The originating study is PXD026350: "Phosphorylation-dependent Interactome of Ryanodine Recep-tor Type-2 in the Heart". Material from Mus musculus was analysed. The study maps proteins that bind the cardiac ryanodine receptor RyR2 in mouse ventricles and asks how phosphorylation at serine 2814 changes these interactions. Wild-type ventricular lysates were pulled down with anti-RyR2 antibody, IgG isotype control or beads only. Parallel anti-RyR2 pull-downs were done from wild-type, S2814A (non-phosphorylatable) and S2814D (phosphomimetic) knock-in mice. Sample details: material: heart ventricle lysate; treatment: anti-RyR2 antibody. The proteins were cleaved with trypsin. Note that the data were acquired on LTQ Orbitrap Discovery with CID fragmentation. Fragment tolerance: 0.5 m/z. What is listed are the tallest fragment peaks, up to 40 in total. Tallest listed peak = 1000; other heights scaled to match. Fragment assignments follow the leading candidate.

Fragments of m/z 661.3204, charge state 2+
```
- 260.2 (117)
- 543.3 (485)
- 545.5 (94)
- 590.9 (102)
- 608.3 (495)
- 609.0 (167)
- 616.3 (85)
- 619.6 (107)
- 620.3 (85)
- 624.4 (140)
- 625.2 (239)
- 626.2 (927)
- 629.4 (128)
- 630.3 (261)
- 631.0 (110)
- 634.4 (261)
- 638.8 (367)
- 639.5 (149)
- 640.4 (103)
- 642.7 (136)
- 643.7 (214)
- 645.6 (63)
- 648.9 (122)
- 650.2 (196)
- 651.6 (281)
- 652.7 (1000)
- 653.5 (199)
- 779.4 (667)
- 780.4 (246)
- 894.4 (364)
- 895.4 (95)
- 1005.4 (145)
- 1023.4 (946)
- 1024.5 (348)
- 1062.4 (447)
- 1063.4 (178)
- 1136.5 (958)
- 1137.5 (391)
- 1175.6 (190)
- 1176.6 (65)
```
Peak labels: y2 260.2; b4 543.3; y5 650.2; precursor-H2O++ 652.7; y6 779.4; y6 M+1 780.4; y7 894.4; y7 M+1 895.4; y8-H2O 1005.4; y8 1023.4; y8 M+1 1024.5; b8 1062.4; b8 M+1 1063.4; y9 1136.5; y9 M+1 1137.5; b9 1175.6; b9 M+1 1176.6
Top hit: [+57.0215]-KLEDEC[+57.0215]TELK [0.80]; K[+57.0215]LEDEC[+57.0215]TELK [0.05]
Protein: Myosin-7B (Myh7b, A2AQP0)
Measured neutral mass: 1320.626 Da